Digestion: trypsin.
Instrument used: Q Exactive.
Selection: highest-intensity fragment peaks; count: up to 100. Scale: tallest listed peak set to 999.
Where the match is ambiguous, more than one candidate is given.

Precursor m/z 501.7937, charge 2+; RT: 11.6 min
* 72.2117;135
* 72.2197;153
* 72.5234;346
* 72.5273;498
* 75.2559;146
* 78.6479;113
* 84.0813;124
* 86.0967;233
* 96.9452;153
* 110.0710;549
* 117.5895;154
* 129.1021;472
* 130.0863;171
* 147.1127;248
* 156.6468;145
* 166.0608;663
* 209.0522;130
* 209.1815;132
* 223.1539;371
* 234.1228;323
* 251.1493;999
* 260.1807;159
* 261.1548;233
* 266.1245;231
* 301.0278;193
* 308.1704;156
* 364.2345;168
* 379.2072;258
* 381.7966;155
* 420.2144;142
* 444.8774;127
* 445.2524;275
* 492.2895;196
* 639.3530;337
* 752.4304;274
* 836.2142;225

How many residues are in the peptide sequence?
Number of residues: 9.

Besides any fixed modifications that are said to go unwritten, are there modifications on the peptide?
No modifications to list.

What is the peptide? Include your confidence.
{"IHIGHALNK": "very strong"}

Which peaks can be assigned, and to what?
84.0813 -> imm K-NH3 | 86.0967 -> imm L/I | 110.0710 -> imm H | 129.1021 -> y1-H2O | 130.0863 -> y1-NH3 | 147.1127 -> y1 | 223.1539 -> a2 | 251.1493 -> b2 | 261.1548 -> y2 | 266.1245 -> internal GHA | 308.1704 -> internal HIG | 364.2345 -> b3 | 379.2072 -> internal IGHA | 445.2524 -> y8^2 | 639.3530 -> y6 | 752.4304 -> y7

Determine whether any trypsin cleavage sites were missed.
No missed sites.